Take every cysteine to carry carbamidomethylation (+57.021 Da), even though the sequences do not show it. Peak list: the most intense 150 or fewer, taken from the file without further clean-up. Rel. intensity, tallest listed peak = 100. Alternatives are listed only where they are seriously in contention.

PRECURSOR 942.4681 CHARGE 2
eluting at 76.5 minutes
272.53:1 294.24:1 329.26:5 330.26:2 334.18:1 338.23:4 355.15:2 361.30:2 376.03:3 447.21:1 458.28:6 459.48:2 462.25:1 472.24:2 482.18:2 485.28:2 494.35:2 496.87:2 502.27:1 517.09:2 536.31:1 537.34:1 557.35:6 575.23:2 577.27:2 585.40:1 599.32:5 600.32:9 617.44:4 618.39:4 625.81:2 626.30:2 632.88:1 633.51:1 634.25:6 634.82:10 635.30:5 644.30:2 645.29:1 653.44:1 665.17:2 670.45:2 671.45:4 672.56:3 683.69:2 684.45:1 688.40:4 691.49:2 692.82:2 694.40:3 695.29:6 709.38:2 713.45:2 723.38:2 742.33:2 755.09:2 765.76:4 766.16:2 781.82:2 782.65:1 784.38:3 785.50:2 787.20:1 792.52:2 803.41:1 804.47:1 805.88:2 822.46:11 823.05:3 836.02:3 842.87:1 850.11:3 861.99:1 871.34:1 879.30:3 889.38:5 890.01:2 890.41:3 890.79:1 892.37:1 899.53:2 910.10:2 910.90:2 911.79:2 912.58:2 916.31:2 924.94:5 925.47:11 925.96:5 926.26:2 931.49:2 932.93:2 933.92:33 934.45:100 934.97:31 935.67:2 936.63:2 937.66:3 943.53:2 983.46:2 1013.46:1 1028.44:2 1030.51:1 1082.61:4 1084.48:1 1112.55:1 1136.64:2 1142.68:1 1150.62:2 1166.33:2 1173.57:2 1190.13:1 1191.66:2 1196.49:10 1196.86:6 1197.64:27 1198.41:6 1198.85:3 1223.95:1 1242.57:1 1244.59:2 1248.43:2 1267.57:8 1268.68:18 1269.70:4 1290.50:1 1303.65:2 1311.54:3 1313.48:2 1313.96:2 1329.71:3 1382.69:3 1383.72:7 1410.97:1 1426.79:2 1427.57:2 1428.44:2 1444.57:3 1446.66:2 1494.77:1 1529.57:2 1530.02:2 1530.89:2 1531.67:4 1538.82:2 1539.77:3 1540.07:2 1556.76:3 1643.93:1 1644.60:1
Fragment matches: 329.26 y3+, 458.28 y4+, 557.35 y5+, 694.40 y6+, 822.46 y7+, 936.63 y8+, 1196.49 y10+, 1267.57 y11+, 1382.69 y12+, 617.44 b5+, 688.40 b6+, 785.50 b7+, 1426.79 b12+, 1082.61 y9-NH3+, 338.23 b3-NH3+, 599.32 b5-H2O+, 600.32 b5-NH3+, 670.45 b6-H2O+, 671.45 b6-NH3+, 931.49 b8-NH3+, 933.92 parent-H2O++, 934.45 parent-NH3++, 459.48 y4+ isotope
Top candidate: QLIFDAPYNQHVEGPR
Probability: 0.99
Modifications: none
Elemental formula: C85H126N24O25
Mass error: -5.8 ppm
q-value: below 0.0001
Protein match: Glycosyl transferase family 1 domain-containing protein (AB1Y20_005639, A0AB34J6M2)
Position in protein: 563-578
Neutral mass: 1882.922 Da
Order taken from the database: Q1-F4, G14-R16

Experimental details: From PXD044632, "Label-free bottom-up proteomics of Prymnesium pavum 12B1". Sample: Prymnesium parvum. Recorded for this sample: strain: 12B1; material: lyophilized cell pellet; extract: tryptic peptides (urea/SDS lysate). Enzyme used for proteolysis: trypsin. Spectra were acquired by CID fragmentation; the instrument was Orbitrap Fusion. Fragments were measured at unit resolution, so match them within 0.5 m/z.